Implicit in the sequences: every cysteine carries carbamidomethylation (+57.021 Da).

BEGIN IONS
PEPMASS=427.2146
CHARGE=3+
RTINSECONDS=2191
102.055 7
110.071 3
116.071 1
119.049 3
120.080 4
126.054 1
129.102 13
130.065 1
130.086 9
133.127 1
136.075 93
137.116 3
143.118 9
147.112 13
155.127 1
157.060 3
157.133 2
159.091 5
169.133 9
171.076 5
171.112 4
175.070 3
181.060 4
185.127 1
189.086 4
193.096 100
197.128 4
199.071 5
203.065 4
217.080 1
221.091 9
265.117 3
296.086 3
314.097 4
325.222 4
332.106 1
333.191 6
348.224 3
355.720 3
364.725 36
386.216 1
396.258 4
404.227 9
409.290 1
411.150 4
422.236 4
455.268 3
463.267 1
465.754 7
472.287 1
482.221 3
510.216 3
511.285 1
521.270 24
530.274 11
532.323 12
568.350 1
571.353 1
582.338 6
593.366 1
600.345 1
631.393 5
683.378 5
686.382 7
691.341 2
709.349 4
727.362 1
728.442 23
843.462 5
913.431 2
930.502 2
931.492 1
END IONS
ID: GYESDPVKAWK, probability 99%
PTMs: none
Formula: C59H86N14O18
Calculated mass: 1278.6245 Da
Error: -1.9 ppm
Share of listed intensity explained: 81%
Organism: Homo sapiens
Neutral mass: 1278.622 Da
Order not fixed by the main ion series: G1-Y2
Fragment assignments: 147.112 is y1, 333.191 is y2, 404.227 is y3, 532.323 is y4, 631.393 is y5, 728.442 is y6, 364.725 is y6^2, 843.462 is y7, 422.236 is y7^2, 930.502 is y8, 465.754 is y8^2, 530.274 is y9^2, 221.091 is b2, 129.102 is y1-H2O, 130.086 is y1-NH3, 386.216 is y3-H2O, 521.270 is y9-H2O^2, 193.096 is a2, 169.133 is int PV-CO, 175.070 is int SD-CO, 189.086 is int ES-CO, 197.128 is int PV, 199.071 is int ES-H2O, 203.065 is int SD, 217.080 is int ES, 314.097 is int ESD-H2O, 325.222 is int PVK, 332.106 is int ESD, 396.258 is int PVKA, 582.338 is int PVKAW, 102.055 is imm. E, 136.075 is imm. Y, 159.091 is imm. W

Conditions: The specimen is from Homo sapiens. Conditions of this sample: extract: whole proteome; method: triplex SILAC (light/medium/heavy), basic reversed-phase fractionation, Q Exactive; silac mix: light lenalidomide 1 uM, medium lenalidomide 10 uM, heavy DMSO; fraction: 20. Proteins were digested with trypsin. Fragmentation = HCD.